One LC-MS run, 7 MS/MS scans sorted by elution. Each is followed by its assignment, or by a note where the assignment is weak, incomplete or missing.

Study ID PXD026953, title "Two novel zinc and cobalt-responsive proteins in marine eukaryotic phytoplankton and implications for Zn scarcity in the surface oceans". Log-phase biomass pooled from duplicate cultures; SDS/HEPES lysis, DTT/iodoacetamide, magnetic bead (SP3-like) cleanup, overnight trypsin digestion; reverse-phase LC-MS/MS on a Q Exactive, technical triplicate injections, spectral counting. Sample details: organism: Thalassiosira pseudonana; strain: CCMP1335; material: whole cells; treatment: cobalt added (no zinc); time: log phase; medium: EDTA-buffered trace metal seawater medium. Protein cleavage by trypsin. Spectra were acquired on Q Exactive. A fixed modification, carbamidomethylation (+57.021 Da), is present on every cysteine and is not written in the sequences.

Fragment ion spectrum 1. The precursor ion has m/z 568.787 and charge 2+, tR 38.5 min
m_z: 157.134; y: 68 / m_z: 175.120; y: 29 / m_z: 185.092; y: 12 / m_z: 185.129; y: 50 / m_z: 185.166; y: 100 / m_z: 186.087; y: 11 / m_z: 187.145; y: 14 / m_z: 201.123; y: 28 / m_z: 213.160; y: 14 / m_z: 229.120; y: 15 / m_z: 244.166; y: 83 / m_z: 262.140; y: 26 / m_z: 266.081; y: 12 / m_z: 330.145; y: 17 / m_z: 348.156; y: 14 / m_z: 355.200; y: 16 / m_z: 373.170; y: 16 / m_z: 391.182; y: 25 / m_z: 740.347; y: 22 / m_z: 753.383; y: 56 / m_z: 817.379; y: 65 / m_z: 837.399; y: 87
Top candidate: no reliable match

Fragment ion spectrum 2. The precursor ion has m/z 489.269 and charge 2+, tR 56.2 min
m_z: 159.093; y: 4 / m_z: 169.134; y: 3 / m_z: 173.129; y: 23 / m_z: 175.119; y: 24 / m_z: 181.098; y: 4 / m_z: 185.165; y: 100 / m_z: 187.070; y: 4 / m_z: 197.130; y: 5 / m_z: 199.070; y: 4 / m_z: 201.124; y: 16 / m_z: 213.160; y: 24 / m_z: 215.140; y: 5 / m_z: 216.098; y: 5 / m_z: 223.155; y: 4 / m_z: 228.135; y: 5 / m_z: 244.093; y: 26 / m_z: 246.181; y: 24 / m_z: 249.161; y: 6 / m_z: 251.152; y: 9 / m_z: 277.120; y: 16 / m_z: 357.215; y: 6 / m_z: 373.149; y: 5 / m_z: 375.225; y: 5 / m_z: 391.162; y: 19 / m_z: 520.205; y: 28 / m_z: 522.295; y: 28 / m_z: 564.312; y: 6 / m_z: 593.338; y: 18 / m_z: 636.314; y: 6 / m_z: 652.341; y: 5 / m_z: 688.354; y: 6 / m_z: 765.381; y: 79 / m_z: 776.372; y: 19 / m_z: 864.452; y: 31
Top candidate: IVNEFEVK [90%]
Modified residues: none | Calculated monoisotopic mass: 976.5229 Da | Matched intensity: 69% | Bond coverage: 5 of 7
Explained peaks:
- a2, 185.165
- y6, 765.381
- y7, 864.452
- int NEFE, 520.205
- y4, 522.295
- int NE, 244.093
- b2, 213.160
- y2, 246.181
- int NEF, 391.162
- int EF, 277.120
- y3-H2O, 357.215
- int NEF-H2O, 373.149
- y3, 375.225
- int NE-CO, 216.098

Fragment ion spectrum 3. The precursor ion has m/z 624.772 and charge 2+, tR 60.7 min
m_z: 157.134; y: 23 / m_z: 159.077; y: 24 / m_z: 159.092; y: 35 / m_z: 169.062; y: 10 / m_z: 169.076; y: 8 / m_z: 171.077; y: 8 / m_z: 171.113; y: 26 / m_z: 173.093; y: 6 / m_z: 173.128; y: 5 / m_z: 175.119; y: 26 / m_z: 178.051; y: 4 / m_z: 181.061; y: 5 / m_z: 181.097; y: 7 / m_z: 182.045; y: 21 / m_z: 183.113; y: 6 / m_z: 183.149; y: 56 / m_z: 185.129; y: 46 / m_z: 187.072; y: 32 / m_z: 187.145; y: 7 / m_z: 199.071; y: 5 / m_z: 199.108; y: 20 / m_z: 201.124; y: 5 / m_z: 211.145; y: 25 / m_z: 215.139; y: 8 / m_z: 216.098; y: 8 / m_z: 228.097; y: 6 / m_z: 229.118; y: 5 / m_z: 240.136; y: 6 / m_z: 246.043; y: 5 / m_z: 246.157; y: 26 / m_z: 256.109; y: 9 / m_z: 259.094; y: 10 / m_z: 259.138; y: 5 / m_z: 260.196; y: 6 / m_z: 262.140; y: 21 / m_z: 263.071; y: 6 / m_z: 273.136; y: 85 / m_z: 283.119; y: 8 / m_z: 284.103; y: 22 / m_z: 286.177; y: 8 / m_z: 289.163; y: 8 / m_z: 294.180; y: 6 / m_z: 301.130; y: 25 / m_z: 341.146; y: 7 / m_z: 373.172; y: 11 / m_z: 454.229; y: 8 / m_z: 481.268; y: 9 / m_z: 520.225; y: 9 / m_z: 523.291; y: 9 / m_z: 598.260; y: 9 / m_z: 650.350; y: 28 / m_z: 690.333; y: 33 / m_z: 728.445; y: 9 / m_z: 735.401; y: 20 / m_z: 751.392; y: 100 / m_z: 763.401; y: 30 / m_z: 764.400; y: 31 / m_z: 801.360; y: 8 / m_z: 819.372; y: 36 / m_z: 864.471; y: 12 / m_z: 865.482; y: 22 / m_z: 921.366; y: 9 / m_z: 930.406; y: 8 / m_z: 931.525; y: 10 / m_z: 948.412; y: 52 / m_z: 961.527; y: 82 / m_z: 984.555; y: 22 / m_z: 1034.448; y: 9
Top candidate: NWEEGLEEDK [90%]
Modified residues: none | Calculated monoisotopic mass: 1247.5306 Da | Matched intensity: 28% | Bond coverage: 5 of 9
Explained peaks:
- a2, 273.136
- y8, 948.412
- y7, 819.372
- imm(W), 159.092
- y6, 690.333
- b2, 301.130
- b2-NH3, 284.103
- y2, 262.140
- y3-H2O, 373.172
- y4, 520.225
- b2-H2O, 283.119
- y8-H2O, 930.406
- y7-H2O, 801.360

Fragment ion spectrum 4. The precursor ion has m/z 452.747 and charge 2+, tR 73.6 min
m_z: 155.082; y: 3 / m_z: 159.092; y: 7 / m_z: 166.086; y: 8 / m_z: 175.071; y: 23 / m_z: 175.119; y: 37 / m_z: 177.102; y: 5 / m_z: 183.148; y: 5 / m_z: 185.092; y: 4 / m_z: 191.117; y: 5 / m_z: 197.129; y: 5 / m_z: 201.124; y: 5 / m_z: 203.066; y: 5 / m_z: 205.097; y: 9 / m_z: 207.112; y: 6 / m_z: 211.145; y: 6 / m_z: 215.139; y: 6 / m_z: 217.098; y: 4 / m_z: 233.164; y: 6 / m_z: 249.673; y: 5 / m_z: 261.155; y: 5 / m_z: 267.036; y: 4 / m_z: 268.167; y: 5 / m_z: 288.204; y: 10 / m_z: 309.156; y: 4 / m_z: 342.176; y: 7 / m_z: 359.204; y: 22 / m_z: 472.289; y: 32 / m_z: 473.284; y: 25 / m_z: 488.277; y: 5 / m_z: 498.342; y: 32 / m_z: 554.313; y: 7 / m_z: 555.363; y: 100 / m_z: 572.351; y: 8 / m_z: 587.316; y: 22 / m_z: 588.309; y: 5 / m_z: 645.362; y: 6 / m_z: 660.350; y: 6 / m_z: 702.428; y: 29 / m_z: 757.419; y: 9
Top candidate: DSFGPLIR [85%]
Modified residues: none | Calculated monoisotopic mass: 903.4814 Da | Matched intensity: 55% | Bond coverage: 5 of 7
Explained peaks:
- y5, 555.363
- y1, 175.119
- y4, 498.342
- y6, 702.428
- a2, 175.071
- y2, 288.204
- int FG, 205.097
- int PL, 211.145
- y4²⁺, 249.673
- b2, 203.066
- int FG-CO, 177.102
- int PL-CO, 183.148
- int GPL, 268.167
- int GP, 155.082

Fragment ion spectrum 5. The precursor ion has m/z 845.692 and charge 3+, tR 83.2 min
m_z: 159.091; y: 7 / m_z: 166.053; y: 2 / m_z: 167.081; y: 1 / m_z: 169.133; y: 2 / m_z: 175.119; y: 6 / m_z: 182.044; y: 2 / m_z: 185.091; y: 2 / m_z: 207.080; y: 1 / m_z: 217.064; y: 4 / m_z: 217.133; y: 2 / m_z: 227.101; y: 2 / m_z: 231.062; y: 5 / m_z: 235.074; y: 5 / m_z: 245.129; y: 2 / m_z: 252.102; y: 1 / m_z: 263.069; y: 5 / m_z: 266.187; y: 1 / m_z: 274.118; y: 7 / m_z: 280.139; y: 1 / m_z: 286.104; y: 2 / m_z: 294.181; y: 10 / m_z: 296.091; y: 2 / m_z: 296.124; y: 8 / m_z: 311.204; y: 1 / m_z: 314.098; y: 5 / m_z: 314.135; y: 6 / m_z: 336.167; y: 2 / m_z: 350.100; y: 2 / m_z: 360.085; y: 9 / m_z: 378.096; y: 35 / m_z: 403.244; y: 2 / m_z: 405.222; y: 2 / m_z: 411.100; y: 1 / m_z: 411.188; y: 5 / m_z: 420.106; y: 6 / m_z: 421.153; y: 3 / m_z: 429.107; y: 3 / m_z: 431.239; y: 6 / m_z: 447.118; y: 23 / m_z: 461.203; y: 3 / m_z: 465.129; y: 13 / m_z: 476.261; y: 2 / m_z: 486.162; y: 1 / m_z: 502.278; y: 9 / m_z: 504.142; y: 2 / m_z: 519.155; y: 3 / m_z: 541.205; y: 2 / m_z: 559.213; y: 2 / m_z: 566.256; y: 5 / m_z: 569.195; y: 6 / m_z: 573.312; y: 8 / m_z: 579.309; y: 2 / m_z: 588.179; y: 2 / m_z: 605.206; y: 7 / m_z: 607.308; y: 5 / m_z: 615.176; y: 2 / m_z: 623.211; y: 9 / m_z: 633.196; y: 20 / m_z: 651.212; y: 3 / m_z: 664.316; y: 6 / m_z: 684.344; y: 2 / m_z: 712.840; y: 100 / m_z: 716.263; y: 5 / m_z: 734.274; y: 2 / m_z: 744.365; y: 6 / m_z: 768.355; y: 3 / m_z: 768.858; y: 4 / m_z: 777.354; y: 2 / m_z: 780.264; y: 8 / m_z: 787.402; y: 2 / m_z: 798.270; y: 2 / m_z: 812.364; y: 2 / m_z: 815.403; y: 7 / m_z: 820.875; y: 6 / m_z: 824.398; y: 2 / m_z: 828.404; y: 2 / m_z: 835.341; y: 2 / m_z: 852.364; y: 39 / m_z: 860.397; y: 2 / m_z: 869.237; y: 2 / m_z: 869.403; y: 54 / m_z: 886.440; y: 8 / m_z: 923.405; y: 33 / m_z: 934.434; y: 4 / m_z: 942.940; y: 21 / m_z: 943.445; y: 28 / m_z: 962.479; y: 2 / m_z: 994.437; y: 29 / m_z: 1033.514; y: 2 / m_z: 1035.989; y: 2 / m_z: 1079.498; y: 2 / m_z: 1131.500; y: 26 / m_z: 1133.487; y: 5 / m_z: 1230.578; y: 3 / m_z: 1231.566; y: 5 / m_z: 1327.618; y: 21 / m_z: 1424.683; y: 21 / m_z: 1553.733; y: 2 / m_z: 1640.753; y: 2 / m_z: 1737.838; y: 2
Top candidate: not identified

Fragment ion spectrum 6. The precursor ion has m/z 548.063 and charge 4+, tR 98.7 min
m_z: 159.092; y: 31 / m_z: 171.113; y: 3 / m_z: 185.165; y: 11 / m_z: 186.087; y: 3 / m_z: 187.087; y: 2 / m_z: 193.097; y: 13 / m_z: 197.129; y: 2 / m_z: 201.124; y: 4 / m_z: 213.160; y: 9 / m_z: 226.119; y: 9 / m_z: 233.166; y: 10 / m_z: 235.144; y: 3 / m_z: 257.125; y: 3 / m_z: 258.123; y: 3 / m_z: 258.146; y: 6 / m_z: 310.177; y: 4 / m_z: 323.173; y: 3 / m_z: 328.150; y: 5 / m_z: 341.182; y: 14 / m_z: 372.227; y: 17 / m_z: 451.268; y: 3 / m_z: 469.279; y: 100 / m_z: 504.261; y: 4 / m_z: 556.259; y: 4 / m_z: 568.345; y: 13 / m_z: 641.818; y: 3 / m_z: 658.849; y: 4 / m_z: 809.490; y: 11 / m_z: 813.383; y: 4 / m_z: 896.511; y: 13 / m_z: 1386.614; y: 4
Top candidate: none found

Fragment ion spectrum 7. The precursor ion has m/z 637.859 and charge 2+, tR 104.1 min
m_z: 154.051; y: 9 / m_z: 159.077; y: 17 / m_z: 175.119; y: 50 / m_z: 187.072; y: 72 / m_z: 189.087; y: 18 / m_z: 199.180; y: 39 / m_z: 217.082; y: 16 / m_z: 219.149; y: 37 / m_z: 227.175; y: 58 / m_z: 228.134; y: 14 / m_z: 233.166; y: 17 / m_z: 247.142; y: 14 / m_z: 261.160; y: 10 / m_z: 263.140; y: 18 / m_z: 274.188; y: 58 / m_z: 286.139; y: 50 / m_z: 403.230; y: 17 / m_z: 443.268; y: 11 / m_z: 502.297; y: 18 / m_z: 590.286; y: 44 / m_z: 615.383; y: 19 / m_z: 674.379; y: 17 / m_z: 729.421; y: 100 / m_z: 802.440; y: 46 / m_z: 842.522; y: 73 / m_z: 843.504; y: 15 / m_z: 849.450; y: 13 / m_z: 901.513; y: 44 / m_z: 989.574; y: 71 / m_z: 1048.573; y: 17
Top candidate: none found